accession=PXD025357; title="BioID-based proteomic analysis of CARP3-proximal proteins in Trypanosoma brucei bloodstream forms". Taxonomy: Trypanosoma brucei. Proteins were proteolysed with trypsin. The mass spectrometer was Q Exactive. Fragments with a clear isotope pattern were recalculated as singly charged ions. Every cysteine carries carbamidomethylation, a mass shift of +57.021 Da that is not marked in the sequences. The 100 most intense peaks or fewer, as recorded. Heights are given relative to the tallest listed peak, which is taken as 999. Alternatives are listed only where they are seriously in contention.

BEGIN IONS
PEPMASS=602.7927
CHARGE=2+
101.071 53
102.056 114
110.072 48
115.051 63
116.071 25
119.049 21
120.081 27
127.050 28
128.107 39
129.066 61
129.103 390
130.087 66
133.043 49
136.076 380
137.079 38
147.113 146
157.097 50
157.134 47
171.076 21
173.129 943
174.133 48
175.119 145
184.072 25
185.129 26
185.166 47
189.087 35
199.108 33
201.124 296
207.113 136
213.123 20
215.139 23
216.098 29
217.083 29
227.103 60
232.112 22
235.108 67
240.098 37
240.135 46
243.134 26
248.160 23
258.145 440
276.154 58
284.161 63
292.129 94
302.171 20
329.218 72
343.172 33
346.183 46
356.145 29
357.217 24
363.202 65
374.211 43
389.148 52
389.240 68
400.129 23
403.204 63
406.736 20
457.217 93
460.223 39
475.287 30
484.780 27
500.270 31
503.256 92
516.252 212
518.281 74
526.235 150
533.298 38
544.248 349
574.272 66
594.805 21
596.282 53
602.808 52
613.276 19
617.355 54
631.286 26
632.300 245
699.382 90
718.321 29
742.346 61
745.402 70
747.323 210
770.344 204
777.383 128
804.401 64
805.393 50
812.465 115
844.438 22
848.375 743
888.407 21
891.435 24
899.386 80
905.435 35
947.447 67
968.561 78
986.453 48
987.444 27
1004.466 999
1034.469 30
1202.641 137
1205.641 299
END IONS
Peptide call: SIGVTDEEQAR
Match confidence: 99%
Modified residues: none | Molecular formula: C48H81N15O21 | Mass error: -1.9 ppm | Matched intensity: 50% | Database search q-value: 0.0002 | Source protein: Fatty acyl CoA syntetase 1 (Tb09.160.2770, Q38FC0) | Position in protein: 50-60 | Taxon: Trypanosoma brucei | Neutral mass: 1203.571 Da | Order not fixed by the main ion series: S1-I2, Q9-A10
Peak labels: 175.119 (y1); 374.211 (y3); 503.256 (y4); 632.300 (y5); 747.323 (y6); 848.375 (y7); 947.447 (y8); 1004.466 (y9); 201.124 (b2); 258.145 (b3); 357.217 (b4); 986.453 (y9-H2O); 987.444 (y9-NH3); 240.135 (b3-H2O); 173.129 (a2); 329.218 (a4); 129.103 (int GV-CO); 157.097 (int GV); 189.087 (int TD-CO); 217.083 (int TD); 101.071 (imm(Q)); 102.056 (imm(E)); 174.133 (a2 13C)